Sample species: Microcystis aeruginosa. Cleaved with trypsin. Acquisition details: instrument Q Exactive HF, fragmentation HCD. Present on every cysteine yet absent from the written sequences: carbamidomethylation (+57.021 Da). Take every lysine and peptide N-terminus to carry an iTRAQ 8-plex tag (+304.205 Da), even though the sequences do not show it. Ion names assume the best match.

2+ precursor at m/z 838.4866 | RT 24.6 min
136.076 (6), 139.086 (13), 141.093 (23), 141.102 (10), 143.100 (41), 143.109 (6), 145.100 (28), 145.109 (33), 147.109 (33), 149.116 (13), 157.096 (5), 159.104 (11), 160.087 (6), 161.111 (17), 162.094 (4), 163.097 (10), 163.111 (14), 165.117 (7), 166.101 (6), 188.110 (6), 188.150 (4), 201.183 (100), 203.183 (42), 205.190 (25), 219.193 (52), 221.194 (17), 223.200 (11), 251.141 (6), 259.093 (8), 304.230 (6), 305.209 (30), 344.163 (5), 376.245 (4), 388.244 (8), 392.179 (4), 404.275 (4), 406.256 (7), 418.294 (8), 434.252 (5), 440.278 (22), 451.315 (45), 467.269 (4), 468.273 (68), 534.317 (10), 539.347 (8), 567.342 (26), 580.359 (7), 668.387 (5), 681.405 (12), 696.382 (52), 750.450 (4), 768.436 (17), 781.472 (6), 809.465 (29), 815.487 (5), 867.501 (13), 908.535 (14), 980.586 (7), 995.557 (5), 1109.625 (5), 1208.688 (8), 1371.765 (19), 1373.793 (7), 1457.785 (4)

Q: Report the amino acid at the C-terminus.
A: Lysine (K)

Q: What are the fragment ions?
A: 451.315 -> y1 +K, 580.359 -> y2 +E, 681.405 -> y3 +T, 768.436 -> y4 +S, 867.501 -> y5 +V, 434.252 -> y5^2+, 980.586 -> y6 +I, 1109.625 -> y7 +E, 1208.688 -> y8 +V, 468.273 -> b1 +Y, 567.342 -> b2 +V, 696.382 -> b3 +E, 809.465 -> b4 +I, 908.535 -> b5 +V, 995.557 -> b6 +S, 440.278 -> a1, 539.347 -> a2, 668.387 -> a3, 781.472 -> a4, 136.076 -> immonium Y, 305.209 -> whole tag

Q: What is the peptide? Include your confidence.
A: YVEIVSTEK
Estimated probability: 0.99

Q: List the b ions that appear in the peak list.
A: b1, b2, b3, b4, b5 and b6.

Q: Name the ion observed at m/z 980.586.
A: The ion at m/z 980.586 is y6, corresponding to the last 6 residues (IVSTEK), charge 1+.